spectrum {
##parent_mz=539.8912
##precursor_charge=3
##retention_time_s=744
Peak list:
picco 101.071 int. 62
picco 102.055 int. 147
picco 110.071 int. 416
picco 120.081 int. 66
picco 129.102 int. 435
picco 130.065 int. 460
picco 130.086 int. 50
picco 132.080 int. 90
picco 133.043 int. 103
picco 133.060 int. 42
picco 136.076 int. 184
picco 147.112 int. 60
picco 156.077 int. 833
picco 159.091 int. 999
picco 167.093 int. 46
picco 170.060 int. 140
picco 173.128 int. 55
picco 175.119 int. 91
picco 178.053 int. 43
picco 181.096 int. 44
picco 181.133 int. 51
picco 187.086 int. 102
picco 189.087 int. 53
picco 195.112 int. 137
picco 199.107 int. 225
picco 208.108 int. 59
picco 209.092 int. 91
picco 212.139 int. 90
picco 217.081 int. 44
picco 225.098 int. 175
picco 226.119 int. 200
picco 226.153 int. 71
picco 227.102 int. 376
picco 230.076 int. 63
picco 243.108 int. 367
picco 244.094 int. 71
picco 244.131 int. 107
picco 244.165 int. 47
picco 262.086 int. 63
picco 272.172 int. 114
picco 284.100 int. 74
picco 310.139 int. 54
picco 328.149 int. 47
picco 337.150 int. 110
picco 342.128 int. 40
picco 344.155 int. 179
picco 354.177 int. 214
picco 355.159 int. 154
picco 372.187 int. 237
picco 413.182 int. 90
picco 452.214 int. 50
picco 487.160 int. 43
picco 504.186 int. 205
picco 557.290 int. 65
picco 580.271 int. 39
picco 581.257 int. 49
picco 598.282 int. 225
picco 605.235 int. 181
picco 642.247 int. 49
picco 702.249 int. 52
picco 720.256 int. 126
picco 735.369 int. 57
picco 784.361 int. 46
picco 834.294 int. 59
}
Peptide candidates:
* KDQPEWNDTC(+57.02)TSH (99%)
PTMs: carbamidomethylation on C10; Molecular formula: C66H96N20O26S; Share of listed intensity explained: 64%; Bonds covered: 10 of 12; Protein match: NACHT, LRR and PYD domains-containing protein 3 (Nlrp3, Q8R4B8); Protein positions: 87-99; Observed mass: 1616.652 Da; Cleavage: one end was not made by the enzyme; Order not fixed by the main ion series: K1-D2, P4-E5
Fragment matches: 101.071 imm(Q), 102.055 imm(E), 110.071 imm(H), 133.043 imm(C(cam)), 156.077 y_1, 159.091 imm(W), 189.087 internal TS, 217.081 internal DT, 225.098 y_2-H2O, 226.119 b_2-H2O, 227.102 b_2-NH3, 230.076 internal ND, 243.108 y_2, 244.094 internal DQ, 244.131 b_2, 262.086 internal TC(+57.02), 344.155 y_3, 354.177 b_3-H2O, 355.159 b_3-NH3, 372.187 b_3, 413.182 internal PEW, 452.214 b_4-NH3, 504.186 y_4, 580.271 b_5-H2O, 581.257 b_5-NH3, 598.282 b_5, 605.235 y_5, 642.247 internal PEWND, 702.249 y_6-H2O, 720.256 y_6, 784.361 b_6

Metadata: Sample from Mus musculus. Protease used: trypsin. The mass spectrometer used was Q Exactive HF, with HCD as the fragmentation method.